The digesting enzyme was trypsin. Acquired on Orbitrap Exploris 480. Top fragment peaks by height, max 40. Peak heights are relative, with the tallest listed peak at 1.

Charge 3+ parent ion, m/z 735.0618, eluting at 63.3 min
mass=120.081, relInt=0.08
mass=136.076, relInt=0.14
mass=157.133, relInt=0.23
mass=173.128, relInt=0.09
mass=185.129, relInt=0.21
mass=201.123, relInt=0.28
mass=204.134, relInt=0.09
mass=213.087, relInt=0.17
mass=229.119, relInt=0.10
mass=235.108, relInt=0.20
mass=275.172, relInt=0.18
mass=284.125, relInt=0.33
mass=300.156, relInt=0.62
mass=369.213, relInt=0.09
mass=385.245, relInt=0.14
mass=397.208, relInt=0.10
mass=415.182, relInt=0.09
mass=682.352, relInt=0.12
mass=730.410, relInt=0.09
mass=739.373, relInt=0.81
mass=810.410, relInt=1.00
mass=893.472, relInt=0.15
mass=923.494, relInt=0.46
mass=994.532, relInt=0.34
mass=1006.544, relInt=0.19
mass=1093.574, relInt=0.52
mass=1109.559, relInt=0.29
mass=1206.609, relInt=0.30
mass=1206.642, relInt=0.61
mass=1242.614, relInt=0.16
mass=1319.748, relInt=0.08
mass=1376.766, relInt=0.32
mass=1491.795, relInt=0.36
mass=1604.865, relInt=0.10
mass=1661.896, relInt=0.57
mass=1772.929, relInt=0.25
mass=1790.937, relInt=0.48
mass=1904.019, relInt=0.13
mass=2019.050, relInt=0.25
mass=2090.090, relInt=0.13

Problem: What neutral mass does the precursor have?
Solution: The calculation (m/z − 1.00728) × 3 returns 2202.164 Da.

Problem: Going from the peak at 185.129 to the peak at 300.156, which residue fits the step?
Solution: The two peaks differ by 115.027; this matches aspartate (D), residue mass 115.027.

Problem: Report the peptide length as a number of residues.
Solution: It has 22 residues.

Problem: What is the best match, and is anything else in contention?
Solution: LADIEGIDGIISGHSHLTVAGK
Assignment confidence: 99%

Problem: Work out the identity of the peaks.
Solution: 204.13 is y2 | 275.17 is y3 | 1006.54 is y10 | 1093.57 is y11 | 1319.75 is y13 | 1376.77 is y14 | 1491.80 is y15 | 1604.87 is y16 | 1661.90 is y17 | 1790.94 is y18 | 1904.02 is y19 | 2019.05 is y20 | 2090.09 is y21 | 185.13 is b2 | 300.16 is b3 | 1772.93 is y18-H2O | 157.13 is a2 | 173.13 is internal IS-CO | 201.12 is internal IS | 229.12 is internal DI | 385.25 is internal LTVA | 415.18 is internal DIEG
Looks chimeric with: DFPDALAGSVYSAR/2 at m/z 734.86, with 682.35 is y6 | 739.37 is y7 | 810.41 is y8 | 923.49 is y9 | 994.53 is y10 | 1109.56 is y11 | 1206.61 is y12